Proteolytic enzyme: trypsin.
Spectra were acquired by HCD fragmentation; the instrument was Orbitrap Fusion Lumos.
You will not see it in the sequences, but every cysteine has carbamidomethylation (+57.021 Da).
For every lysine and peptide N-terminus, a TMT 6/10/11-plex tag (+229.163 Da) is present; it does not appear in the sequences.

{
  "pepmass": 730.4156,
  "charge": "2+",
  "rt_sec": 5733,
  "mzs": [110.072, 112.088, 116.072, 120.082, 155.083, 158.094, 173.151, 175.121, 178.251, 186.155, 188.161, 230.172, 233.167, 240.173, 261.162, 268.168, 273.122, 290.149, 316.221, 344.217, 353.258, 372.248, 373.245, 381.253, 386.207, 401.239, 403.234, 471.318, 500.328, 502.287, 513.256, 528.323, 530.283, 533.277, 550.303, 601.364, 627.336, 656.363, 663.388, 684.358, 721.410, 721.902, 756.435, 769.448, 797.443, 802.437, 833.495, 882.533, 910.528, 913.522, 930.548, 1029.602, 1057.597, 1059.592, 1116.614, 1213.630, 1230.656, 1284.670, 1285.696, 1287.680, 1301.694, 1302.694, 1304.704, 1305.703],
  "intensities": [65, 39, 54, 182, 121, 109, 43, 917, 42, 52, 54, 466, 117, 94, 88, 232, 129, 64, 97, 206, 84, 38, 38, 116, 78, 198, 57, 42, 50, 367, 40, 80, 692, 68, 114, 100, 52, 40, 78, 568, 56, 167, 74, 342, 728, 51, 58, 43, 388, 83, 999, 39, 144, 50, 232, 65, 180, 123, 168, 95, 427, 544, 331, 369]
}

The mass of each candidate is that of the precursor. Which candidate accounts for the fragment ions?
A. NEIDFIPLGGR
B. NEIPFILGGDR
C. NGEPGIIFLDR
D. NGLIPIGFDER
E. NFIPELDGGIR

C, i.e. NGEPGIIFLDR. In terms of matched b and y ions, the counts are 4 for A, 5 for B, 17 for C, 6 for D and 4 for E.

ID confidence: 0.99
What each peak is: [(112.088, "immonium R-NH3"), (120.082, "immonium F"), (155.083, "int(PG)"), (158.094, "y1-NH3"), (175.121, "y1"), (230.172, "whole tag"), (233.167, "int(IF-CO)"), (261.162, "int(IF)"), (268.168, "int(PGI)"), (273.122, "y2-NH3"), (290.149, "y2"), (316.221, "a1"), (344.217, "b1"), (373.245, "a2"), (381.253, "int(PGII)"), (386.207, "y3-NH3"), (401.239, "b2"), (403.234, "y3"), (502.287, "a3"), (513.256, "b3-NH3"), (528.323, "int(PGIIF)"), (530.283, "b3"), (533.277, "y4-NH3"), (550.303, "y4"), (627.336, "b4"), (656.363, "a5"), (663.388, "y5"), (684.358, "b5"), (721.410, "precursor-H2O^2+"), (721.902, "precursor-NH3^2+"), (769.448, "a6"), (797.443, "b6"), (833.495, "y7"), (882.533, "a7"), (910.528, "b7"), (913.522, "y8-NH3"), (930.548, "y8"), (1029.602, "a8"), (1057.597, "b8"), (1059.592, "y9"), (1116.614, "y10")]